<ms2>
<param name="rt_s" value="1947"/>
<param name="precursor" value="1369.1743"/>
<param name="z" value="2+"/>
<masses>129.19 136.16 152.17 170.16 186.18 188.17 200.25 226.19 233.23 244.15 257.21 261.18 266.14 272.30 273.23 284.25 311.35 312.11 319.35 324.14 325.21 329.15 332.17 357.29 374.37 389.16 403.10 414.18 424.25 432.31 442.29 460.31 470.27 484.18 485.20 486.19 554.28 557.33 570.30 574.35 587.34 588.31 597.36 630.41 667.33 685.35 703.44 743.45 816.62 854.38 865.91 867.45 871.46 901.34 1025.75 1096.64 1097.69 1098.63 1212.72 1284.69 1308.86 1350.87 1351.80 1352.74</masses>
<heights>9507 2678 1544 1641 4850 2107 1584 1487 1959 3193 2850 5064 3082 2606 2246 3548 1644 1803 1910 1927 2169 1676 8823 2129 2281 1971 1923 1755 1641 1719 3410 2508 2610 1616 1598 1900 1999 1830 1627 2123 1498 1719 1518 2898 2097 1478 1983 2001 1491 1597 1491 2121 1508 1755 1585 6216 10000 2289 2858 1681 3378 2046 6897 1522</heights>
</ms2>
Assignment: MEAAGKPTDKPNLVC[+57.0215]GPVQIC[+57.0215]WHK selected as M+1
P(correct): 0.80
Lower-ranked matches: MEAAGKPTDKPN[+0.9840]LVC[+57.0215]GPVQIC[+57.0215]WHK [0.05]
The extra dalton could be deamidation or an isotope peak.
Observed mass: 2736.334 Da (M+1 peak)
Peak identities under the best match:
m/z 129.19: y1-H2O
m/z 332.17: b3
m/z 261.18: b2
m/z 284.25: y2
m/z 442.29: b5-H2O
m/z 266.14: y2-H2O
m/z 630.41: y4
m/z 1212.72: a12
m/z 470.27: y3
m/z 460.31: b5
m/z 667.33: b7-H2O
m/z 743.45: y5
m/z 233.23: a2
m/z 403.10: b4
m/z 901.34: b9
m/z 432.31: a5
m/z 588.31: b6
m/z 1284.69: y10
m/z 570.30: b6-H2O
m/z 854.38: y6-NH3 or y14 2+
m/z 871.46: y6
m/z 685.35: b7

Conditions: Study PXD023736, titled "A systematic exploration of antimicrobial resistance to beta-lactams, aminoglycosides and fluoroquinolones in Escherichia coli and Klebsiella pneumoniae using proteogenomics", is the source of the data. Taxonomy: Escherichia coli. Overnight Mueller-Hinton II broth cultures pelleted; lysis in deoxycholate buffer with heat and sonication, reduction, alkylation, acetone precipitation, trypsin digestion; nano-LC C18 90-min gradient, Orbitrap Fusion Lumos DDA, HCD with ion trap MS/MS. Peptides were produced with trypsin as the protease. The instrument was Orbitrap Fusion Lumos, and the fragmentation method was HCD. Fragment tolerance: 0.5 m/z.